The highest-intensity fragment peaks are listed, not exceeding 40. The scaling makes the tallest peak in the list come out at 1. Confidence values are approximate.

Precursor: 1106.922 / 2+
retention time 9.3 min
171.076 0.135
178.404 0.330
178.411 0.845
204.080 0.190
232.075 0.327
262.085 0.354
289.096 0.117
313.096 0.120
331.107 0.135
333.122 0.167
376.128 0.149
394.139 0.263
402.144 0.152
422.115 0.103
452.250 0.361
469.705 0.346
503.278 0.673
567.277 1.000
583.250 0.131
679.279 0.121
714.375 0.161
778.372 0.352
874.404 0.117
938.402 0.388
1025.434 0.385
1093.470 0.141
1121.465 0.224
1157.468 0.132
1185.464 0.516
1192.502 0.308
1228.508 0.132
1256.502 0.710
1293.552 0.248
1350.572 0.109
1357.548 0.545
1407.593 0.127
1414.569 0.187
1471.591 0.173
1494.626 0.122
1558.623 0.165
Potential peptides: {"(tmtpro)-M(ox)DPNC(cam)SC(cam)ATGGSC(cam)TC(cam)AGS": "99%"}
Mods: a TMTpro tag on the N-terminus, oxidation on M1, carbamidomethylation on C5, carbamidomethylation on C7, carbamidomethylation on C13 and carbamidomethylation on C15
Molecular formula: C75[13C]7H134N24[15N]2O35S5
Calculated mass: 2211.8284 Da
Share of listed intensity explained: 78%
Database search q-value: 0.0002
Neutral mass: 2211.829 Da
Cleavage: one end was not made by the enzyme
Order not fixed by the main ion series: P3-N4, C13-T14, C15-S18
Explained peaks: 204.08 C(cam)A-CO internal | 232.08 C(cam)A internal | 262.09 C(cam)T internal | 289.10 C(cam)AG internal | 333.12 C(cam)AT internal | 376.13 y4-H2O | 394.14 y4 | 422.12 C(cam)TC(cam) internal | 452.25 b1 | 503.28 b2-CH4SO | 567.28 b2 | 714.38 b4-CH4SO | 778.37 b4 | 874.40 b5-CH4SO | 938.40 b5 | 1025.43 b6 | 1121.47 b7-CH4SO | 1157.47 a7 | 1185.46 b7 | 1192.50 b8-CH4SO | 1228.51 a8 | 1256.50 b8 | 1293.55 b9-CH4SO | 1350.57 b10-CH4SO | 1357.55 b9 | 1407.59 b11-CH4SO | 1414.57 b10 | 1471.59 b11 | 1494.63 b12-CH4SO | 1558.62 b12

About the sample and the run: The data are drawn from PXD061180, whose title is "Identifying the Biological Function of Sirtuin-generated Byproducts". This one is from Homo sapiens. Proteins were subjected to digestion with trypsin. How were the spectra acquired? On Orbitrap Fusion Lumos, using HCD.